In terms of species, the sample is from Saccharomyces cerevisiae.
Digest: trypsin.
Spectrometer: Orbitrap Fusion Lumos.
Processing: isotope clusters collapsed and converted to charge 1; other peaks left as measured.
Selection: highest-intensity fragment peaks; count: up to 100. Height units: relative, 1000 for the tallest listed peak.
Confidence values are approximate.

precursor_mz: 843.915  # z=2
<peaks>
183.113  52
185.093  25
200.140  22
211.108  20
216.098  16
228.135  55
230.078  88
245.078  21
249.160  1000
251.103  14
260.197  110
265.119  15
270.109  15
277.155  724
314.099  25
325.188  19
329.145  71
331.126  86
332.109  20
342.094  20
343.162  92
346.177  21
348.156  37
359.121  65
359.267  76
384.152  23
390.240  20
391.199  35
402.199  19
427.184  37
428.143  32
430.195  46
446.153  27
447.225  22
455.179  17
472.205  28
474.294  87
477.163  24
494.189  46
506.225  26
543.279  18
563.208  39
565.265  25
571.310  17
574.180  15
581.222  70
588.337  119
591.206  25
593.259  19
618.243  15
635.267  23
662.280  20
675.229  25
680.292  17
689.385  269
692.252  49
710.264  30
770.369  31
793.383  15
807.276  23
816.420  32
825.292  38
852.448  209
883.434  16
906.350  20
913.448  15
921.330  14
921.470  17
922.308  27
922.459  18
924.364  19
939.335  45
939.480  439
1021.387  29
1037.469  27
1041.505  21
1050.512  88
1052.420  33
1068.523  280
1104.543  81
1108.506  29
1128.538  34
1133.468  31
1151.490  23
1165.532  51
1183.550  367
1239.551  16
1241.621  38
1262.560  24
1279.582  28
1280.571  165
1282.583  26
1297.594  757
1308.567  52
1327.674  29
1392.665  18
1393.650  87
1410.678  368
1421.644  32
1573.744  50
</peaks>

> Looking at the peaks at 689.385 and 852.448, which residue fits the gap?
A gap of 163.063 fits tyrosine (Y), residue mass 163.063.

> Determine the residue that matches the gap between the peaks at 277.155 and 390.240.
Measured gap 113.085 versus residue mass 113.084: a match to leucine or isoleucine (L/I).

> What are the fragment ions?
200.140 = internal-IN-CO, 216.098 = internal-TN, 228.135 = internal-IN, 230.078 = internal-ND, 245.078 = internal-DE, 249.160 = a2, 251.103 = internal-SY, 260.197 = y2, 265.119 = internal-YT, 277.155 = b2, 314.099 = internal-DES-H2O, 329.145 = internal-NDV, 331.126 = internal-TND, 332.109 = internal-DES, 343.162 = internal-IND, 359.121 = internal-NDE, 359.267 = y3, 390.240 = b3, 391.199 = internal-YIN, 430.195 = internal-TNDV, 446.153 = internal-NDES, 472.205 = internal-INDE, 474.294 = y4, 494.189 = internal-YTND, 506.225 = internal-YIND, 571.310 = y5-NH3, 588.337 = y5, 689.385 = y6, 852.448 = y7, 921.470 = y8-H2O, 922.459 = y8-NH3, 939.480 = y8, 1050.512 = y9-H2O, 1068.523 = y9, 1165.532 = y10-H2O, 1183.550 = y10, 1279.582 = y11-H2O, 1280.571 = y11-NH3, 1297.594 = y11, 1392.665 = y12-H2O, 1393.650 = y12-NH3, 1410.678 = y12, 1573.744 = y13

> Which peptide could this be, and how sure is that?
IYINDESYTNDVLK, probability 99%

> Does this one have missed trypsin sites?
There are none.

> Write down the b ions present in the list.
b2 and b3.